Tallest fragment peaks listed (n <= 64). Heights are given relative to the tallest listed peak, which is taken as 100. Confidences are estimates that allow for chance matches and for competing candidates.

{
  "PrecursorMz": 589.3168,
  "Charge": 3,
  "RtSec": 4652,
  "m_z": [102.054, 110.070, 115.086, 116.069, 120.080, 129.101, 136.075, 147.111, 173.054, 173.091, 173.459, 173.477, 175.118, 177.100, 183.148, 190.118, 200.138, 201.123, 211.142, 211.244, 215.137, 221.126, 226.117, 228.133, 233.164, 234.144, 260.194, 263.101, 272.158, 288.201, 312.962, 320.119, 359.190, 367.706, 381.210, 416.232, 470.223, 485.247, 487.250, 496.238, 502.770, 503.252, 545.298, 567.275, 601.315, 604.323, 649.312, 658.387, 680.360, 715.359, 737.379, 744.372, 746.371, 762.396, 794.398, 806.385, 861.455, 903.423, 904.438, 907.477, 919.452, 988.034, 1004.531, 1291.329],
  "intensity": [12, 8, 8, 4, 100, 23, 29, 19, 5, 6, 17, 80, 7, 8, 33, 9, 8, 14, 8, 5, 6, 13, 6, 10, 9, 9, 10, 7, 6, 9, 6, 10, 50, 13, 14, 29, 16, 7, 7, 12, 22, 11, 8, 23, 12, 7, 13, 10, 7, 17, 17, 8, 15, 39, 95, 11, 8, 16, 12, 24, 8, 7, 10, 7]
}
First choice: LDKEYLPIGGLADFSK (0.99)
Modifications: none | Elemental formula: C82H128N18O25 | Calculated mass: 1764.9298 Da | Precursor error: -0.7 ppm | Bond coverage: 11 of 15 | Observed mass: 1764.929 Da
Fragment ions: imm(E) = 102.05 | imm(F) = 120.08 | y1-H2O = 129.10 | imm(Y) = 136.08 | y1 = 147.11 | int(LP-CO) = 183.15 | a2 = 201.12 | int(LP) = 211.14 | int(IGG) = 228.13 | y2 = 234.14 | int(DF) = 263.10 | y3 = 381.21 | y4 = 496.24 | y10 2+ = 502.77 | y5 = 567.28 | b5 = 649.31 | y6 = 680.36 | y7 = 737.38 | b6 = 762.40 | y8 = 794.40 | y9 = 907.48 | y10 = 1004.53
Likely co-fragmented peptide: FLHSFVDGFNLEPDK/3 at m/z 588.96, with y3 = 359.19 | b4 = 485.25 | y5 = 601.32 | y6 = 715.36 | b8 = 903.42

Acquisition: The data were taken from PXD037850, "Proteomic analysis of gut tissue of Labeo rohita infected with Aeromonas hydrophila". The material is from Labeo rohita. Recorded for this sample: material: intestine tissue; treatment: vehicle (PBS injection); time: 48 hours post infection. Digestion: trypsin. The measurements used Orbitrap Fusion as the mass spectrometer and HCD for fragmentation.